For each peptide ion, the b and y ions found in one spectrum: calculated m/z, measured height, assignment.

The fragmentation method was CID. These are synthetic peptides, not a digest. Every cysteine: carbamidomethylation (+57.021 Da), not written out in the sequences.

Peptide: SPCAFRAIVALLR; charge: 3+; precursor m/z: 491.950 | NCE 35
175.119 ... 82 "y1"
185.092 ... 104 "b2"
201.147 ... 21 "y3^2"
286.200 ... 48 "y5^2"
288.203 ... 90 "y2"
345.123 ... 53 "b3"
360.168 ... 999 "b6^2"
378.261 ... 50 "y7^2"
395.687 ... 140 "b7^2"
401.287 ... 216 "y3"
416.160 ... 85 "b4"
452.229 ... 567 "b8^2"
456.311 ... 133 "y8^2"
472.324 ... 609 "y4"
501.763 ... 98 "b9^2"
529.845 ... 264 "y9^2"
537.282 ... 74 "b10^2"
563.228 ... 24 "b5"
565.364 ... 454 "y10^2"
571.393 ... 630 "y5"
645.379 ... 796 "y11^2"
684.477 ... 56 "y6"
693.906 ... 85 "y12^2"
719.329 ... 38 "b6"
755.514 ... 145 "y7"
790.366 ... 113 "b7"
903.451 ... 31 "b8"
1002.519 ... 2 "b9"
1073.556 ... 6 "b10"
1186.640 ... 2 "b11"

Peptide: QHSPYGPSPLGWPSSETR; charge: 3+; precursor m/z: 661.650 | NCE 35
203.108 ... 4 "y3^2"
246.624 ... 21 "y4^2"
266.125 ... 15 "b2"
276.167 ... 67 "y2"
290.140 ... 8 "y5^2"
307.140 ... 11 "b5^2"
338.667 ... 180 "y6^2"
353.157 ... 41 "b3"
384.177 ... 25 "b7^2"
405.209 ... 38 "y3"
427.693 ... 114 "b8^2"
431.706 ... 89 "y7^2"
450.210 ... 19 "b4"
460.217 ... 77 "y8^2"
476.220 ... 136 "b9^2"
492.241 ... 68 "y4"
532.762 ... 260 "b10^2"
561.272 ... 173 "b11^2"
565.285 ... 498 "y10^2"
579.273 ... 157 "y5"
613.273 ... 139 "b5"
654.312 ... 658 "b12^2"
670.294 ... 40 "b6"
676.326 ... 999 "y6"
685.839 ... 82 "y13^2"
746.354 ... 68 "b14^2"
767.347 ... 25 "b7"
767.370 ... 25 "y14^2"
815.897 ... 109 "y15^2"
854.379 ... 229 "b8"
854.392 ... 229 "b16^2"
859.413 ... 57 "y16^2"
862.405 ... 228 "y7"
904.916 ... 79 "b17^2"
919.427 ... 274 "y8"
951.432 ... 28 "b9"
1032.511 ... 41 "y9"
1064.516 ... 55 "b10"
1121.537 ... 59 "b11"
1129.564 ... 38 "y10"
1216.596 ... 8 "y11"
1307.617 ... 51 "b12"

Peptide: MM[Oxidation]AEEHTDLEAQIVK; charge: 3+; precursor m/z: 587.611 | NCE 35
180.136 ... 1 "y3^2"
244.166 ... 8 "y4^2"
246.181 ... 17 "y2"
279.083 ... 97 "b2"
344.205 ... 5 "y6^2"
350.120 ... 26 "b3"
359.265 ... 34 "y3"
373.136 ... 44 "b6^2"
400.747 ... 17 "y7^2"
423.660 ... 31 "b7^2"
458.261 ... 14 "y8^2"
479.163 ... 40 "b4"
481.173 ... 87 "b8^2"
487.324 ... 43 "y4"
508.785 ... 23 "y9^2"
537.715 ... 48 "b9^2"
558.361 ... 83 "y5"
577.314 ... 54 "y10^2"
602.236 ... 25 "b10^2"
608.205 ... 17 "b5"
637.755 ... 21 "b11^2"
641.836 ... 101 "y11^2"
687.404 ... 78 "y6"
701.784 ... 40 "b12^2"
706.357 ... 79 "y12^2"
741.875 ... 999 "y13^2"
745.264 ... 35 "b6"
758.326 ... 47 "b13^2"
800.488 ... 80 "y7"
807.861 ... 43 "b14^2"
815.393 ... 419 "y14^2"
846.312 ... 4 "b7"
915.515 ... 71 "y8"
961.339 ... 19 "b8"
1016.562 ... 42 "y9"
1074.423 ... 7 "b9"
1153.621 ... 3 "y10"
1203.466 ... 2 "b10"
1274.503 ... 2 "b11"
1282.664 ... 1 "y11"
1402.561 ... 3 "b12"
1411.706 ... 1 "y12"
1515.645 ... 1 "b13"

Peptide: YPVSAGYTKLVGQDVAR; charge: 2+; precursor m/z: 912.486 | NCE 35
261.123 ... 18 "b2"
345.224 ... 265 "y3"
360.192 ... 44 "b3"
429.246 ... 36 "y8^2"
447.224 ... 41 "b4"
460.251 ... 72 "y4"
484.248 ... 35 "b9^2"
493.293 ... 27 "y9^2"
518.261 ... 48 "b5"
543.817 ... 19 "y10^2"
575.282 ... 85 "b6"
588.310 ... 88 "y5"
590.324 ... 19 "b11^2"
625.349 ... 79 "y11^2"
645.331 ... 999 "y6"
653.859 ... 106 "y12^2"
689.378 ... 119 "y13^2"
732.894 ... 889 "y14^2"
738.346 ... 164 "b7"
740.378 ... 133 "b14^2"
744.400 ... 766 "y7"
782.428 ... 302 "y15^2"
789.912 ... 38 "b15^2"
825.430 ... 23 "b16^2"
830.954 ... 946 "y16^2"
839.393 ... 93 "b8"
857.484 ... 839 "y8"
967.488 ... 221 "b9"
985.579 ... 481 "y9"
1080.572 ... 224 "b10"
1086.627 ... 701 "y10"
1179.641 ... 528 "b11"
1236.662 ... 55 "b12"
1249.690 ... 270 "y11"
1306.711 ... 752 "y12"
1364.721 ... 54 "b13"
1377.749 ... 265 "y13"
1464.781 ... 455 "y14"
1479.748 ... 227 "b14"
1563.849 ... 138 "y15"
1578.816 ... 30 "b15"
1649.853 ... 63 "b16"
1660.902 ... 3 "y16"

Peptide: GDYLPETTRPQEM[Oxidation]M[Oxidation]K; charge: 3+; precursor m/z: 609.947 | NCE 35
173.056 ... 1 "b2"
221.095 ... 1 "y3^2"
285.617 ... 1 "y4^2"
294.148 ... 1 "y2"
336.119 ... 99 "b3"
349.646 ... 1 "y5^2"
398.172 ... 3 "y6^2"
441.184 ... 1 "y3"
449.203 ... 138 "b4"
476.223 ... 10 "y7^2"
517.251 ... 30 "b9^2"
526.747 ... 7 "y8^2"
546.256 ... 8 "b5"
565.777 ... 1 "b10^2"
570.226 ... 1 "y4"
577.271 ... 11 "y9^2"
629.807 ... 1 "b11^2"
641.792 ... 8 "y10^2"
675.298 ... 2 "b6"
690.318 ... 999 "y11^2"
694.328 ... 2 "b12^2"
698.285 ... 1 "y5"
746.860 ... 83 "y12^2"
776.346 ... 5 "b7"
795.338 ... 10 "y6"
828.392 ... 60 "y13^2"
877.394 ... 3 "b8"
951.439 ... 1 "y7"
1033.495 ... 1 "b9"
1052.486 ... 1 "y8"
1130.548 ... 1 "b10"

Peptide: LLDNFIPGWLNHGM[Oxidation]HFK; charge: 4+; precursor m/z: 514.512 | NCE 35
147.113 ... 1 "y1"
147.594 ... 1 "y2^2"
193.430 ... 1 "y4^3"
212.437 ... 1 "y5^3"
216.124 ... 2 "y3^2"
227.175 ... 3 "b2"
258.123 ... 1 "y6^3"
289.641 ... 1 "y4^2"
294.181 ... 1 "y2"
296.138 ... 1 "y7^3"
333.832 ... 1 "y8^3"
342.202 ... 1 "b3"
395.859 ... 2 "y9^3"
414.866 ... 2 "y10^3"
431.240 ... 1 "y3"
443.703 ... 5 "y7^2"
447.217 ... 435 "y11^3"
456.245 ... 7 "b4"
484.912 ... 5 "y12^3"
500.245 ... 9 "y8^2"
533.935 ... 1 "y13^3"
571.949 ... 5 "y14^3"
578.276 ... 1 "y4"
593.285 ... 7 "y9^2"
603.314 ... 239 "b5"
610.291 ... 23 "y15^3"
621.795 ... 15 "y10^2"
635.297 ... 1 "y5"
647.986 ... 3 "y16^3"
670.322 ... 999 "y11^2"
716.398 ... 61 "b6"
739.383 ... 1 "b13^2"
772.356 ... 1 "y6"
812.901 ... 1 "b14^2"
813.451 ... 1 "b7"
857.420 ... 1 "y14^2"
870.472 ... 1 "b8"
881.430 ... 1 "b15^2"
886.399 ... 1 "y7"
1056.551 ... 1 "b9"

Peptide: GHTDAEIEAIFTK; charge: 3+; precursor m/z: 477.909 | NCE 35
147.113 ... 16 "y1"
195.088 ... 3 "b2"
241.603 ... 8 "b5^2"
248.160 ... 93 "y2"
254.660 ... 12 "y4^2"
290.179 ... 29 "y5^2"
296.135 ... 30 "b3"
306.125 ... 99 "b6^2"
354.700 ... 283 "y6^2"
362.667 ... 636 "b7^2"
395.229 ... 356 "y3"
411.162 ... 608 "b4"
411.242 ... 608 "y7^2"
427.188 ... 999 "b8^2"
462.707 ... 728 "b9^2"
482.199 ... 28 "b5"
508.313 ... 464 "y4"
511.282 ... 7 "y9^2"
519.249 ... 243 "b10^2"
579.350 ... 848 "y5"
592.783 ... 209 "b11^2"
611.242 ... 725 "b6"
619.319 ... 4 "y11^2"
643.307 ... 189 "b12^2"
687.849 ... 102 "y12^2"
708.393 ... 751 "y6"
724.326 ... 295 "b7"
821.477 ... 70 "y7"
853.369 ... 46 "b8"
924.406 ... 65 "b9"
1037.490 ... 5 "b10"
1184.558 ... 1 "b11"

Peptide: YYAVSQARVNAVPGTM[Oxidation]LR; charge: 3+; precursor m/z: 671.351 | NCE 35
218.123 ... 3 "y3^2"
288.203 ... 7 "y2"
297.157 ... 30 "y5^2"
327.134 ... 46 "b2"
345.684 ... 300 "y6^2"
395.218 ... 34 "y7^2"
398.171 ... 61 "b3"
435.238 ... 14 "y3"
470.238 ... 36 "b8^2"
487.758 ... 28 "y9^2"
497.239 ... 83 "b4"
519.772 ... 24 "b9^2"
536.286 ... 48 "y4"
537.292 ... 25 "y10^2"
576.793 ... 48 "b10^2"
584.271 ... 64 "b5"
593.308 ... 53 "y5"
612.312 ... 280 "b11^2"
615.343 ... 77 "y11^2"
650.861 ... 487 "y12^2"
690.360 ... 999 "y6"
710.373 ... 33 "b13^2"
712.330 ... 34 "b6"
714.891 ... 75 "y13^2"
758.407 ... 276 "y14^2"
783.367 ... 51 "b7"
789.407 ... 70 "b15^2"
789.429 ... 70 "y7"
807.941 ... 81 "y15^2"
843.459 ... 348 "y16^2"
860.466 ... 43 "y8"
919.467 ... 82 "b17^2"
924.991 ... 19 "y17^2"
939.468 ... 24 "b8"
974.509 ... 15 "y9"
1038.537 ... 11 "b9"
1073.577 ... 13 "y10"
1223.617 ... 24 "b11"
1300.715 ... 2 "y12"
1322.685 ... 98 "b12"